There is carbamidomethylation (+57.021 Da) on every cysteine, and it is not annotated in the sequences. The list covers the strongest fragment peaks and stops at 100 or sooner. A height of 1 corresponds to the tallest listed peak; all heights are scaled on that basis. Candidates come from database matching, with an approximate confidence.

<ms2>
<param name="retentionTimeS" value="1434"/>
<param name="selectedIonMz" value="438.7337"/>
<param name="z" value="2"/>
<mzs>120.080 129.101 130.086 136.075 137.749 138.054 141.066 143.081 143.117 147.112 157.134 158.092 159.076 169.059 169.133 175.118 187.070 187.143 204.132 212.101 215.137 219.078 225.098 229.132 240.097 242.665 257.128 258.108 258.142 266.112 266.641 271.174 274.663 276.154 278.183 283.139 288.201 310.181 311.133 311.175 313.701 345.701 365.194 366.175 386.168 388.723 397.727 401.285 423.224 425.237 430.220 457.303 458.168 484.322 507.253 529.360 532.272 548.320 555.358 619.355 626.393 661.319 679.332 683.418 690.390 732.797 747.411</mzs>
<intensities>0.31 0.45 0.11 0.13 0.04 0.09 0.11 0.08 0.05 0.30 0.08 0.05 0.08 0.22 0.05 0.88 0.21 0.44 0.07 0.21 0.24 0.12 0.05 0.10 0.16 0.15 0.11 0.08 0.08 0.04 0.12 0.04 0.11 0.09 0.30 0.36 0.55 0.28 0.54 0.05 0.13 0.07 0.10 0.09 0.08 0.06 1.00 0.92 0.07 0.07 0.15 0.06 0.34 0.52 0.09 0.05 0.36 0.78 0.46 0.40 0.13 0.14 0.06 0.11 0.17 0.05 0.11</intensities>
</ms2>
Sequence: EGAAM[Oxidation]LLR (confidence 99%)
PTMs: oxidation on M5
Theoretical neutral mass: 875.4535 Da
Precursor mass error: -0.7 ppm
Backbone bonds with an ion: 7 of 7
Matched peaks:
143.081	int AA
158.092	y1-NH3
159.076	a2
169.059	b2-H2O
175.118	y1
187.070	b2
219.078	int AM[Oxidation]
240.097	b3-H2O
242.665	y4-CH4SO^2
258.108	b3
271.174	y2-NH3
274.663	y4^2
278.183	y5-CH4SO^2
288.201	y2
310.181	y5^2
311.133	b4-H2O
313.701	y6-CH4SO^2
345.701	y6^2
401.285	y3
430.220	p-NH3^2
458.168	b5-H2O
484.322	y4-CH4SO
548.320	y4
555.358	y5-CH4SO
619.355	y5
626.393	y6-CH4SO
683.418	y7-CH4SO
690.390	y6
747.411	y7

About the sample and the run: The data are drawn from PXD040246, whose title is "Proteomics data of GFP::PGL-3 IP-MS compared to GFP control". Sample: Caenorhabditis elegans. Sample conditions: material: embryos; treatment: heat stress (26 °C); extract: GFP-Trap immunoprecipitation. The digest was prepared with trypsin. Acquisition: HCD on Orbitrap Exploris 480.